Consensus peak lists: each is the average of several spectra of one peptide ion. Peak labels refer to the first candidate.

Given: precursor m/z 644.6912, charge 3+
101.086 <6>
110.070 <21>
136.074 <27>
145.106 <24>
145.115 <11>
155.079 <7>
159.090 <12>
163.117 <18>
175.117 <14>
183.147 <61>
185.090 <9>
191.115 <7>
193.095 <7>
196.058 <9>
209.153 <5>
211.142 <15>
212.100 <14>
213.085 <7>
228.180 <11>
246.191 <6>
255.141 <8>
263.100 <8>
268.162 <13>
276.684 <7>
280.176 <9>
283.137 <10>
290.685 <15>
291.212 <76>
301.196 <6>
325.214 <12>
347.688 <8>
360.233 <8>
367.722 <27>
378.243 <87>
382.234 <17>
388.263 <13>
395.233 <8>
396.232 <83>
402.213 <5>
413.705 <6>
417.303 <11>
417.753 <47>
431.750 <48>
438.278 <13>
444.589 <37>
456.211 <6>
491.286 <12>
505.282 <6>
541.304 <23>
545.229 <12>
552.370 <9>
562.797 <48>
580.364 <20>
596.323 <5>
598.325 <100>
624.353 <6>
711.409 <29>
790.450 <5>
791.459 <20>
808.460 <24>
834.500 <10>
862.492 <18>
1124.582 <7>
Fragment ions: 291.21 is y1; 378.24 is y2; 541.30 is y3; 598.33 is y4; 711.41 is y5; 808.46 is y6; 417.30 is b1; 209.15 is b1^2; 580.36 is b2; 290.69 is b2^2; 367.72 is b4^2; 791.46 is b5; 396.23 is b5^2; 862.49 is b6; 431.75 is b6^2; 505.28 is b7^2; 1124.58 is b8; 562.80 is b8^2; 360.23 is y2-H2O; 790.45 is y6-H2O; 552.37 is a2; 834.50 is a6; 155.08 is internal-PG; 183.15 is internal-PL-CO; 185.09 is internal-DP-CO; 211.14 is internal-PL; 212.10 is internal-PGG; 213.09 is internal-DP; 263.10 is internal-FD; 268.16 is internal-PLG; 283.14 is internal-PGGA; 545.23 is internal-PGGAFD; 136.07 is immonium Y; 145.11 is intact tag
Potential peptides: {"(+144.10)-K(+144.10)YPGGAFDPLGYSK(+144.10)": "99%"}
PTMs: an iTRAQ 4-plex tag on the N-terminus, an iTRAQ 4-plex tag on K1 and an iTRAQ 4-plex tag on K14
Theoretical neutral mass: 1931.0518 Da
Matched intensity: 72%
Cleavages seen: 12 of 13
Organism: Arabidopsis thaliana
Order not fixed by the main ion series: P3-G4

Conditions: The sample under study is from Arabidopsis thaliana. Acquired with HCD fragmentation.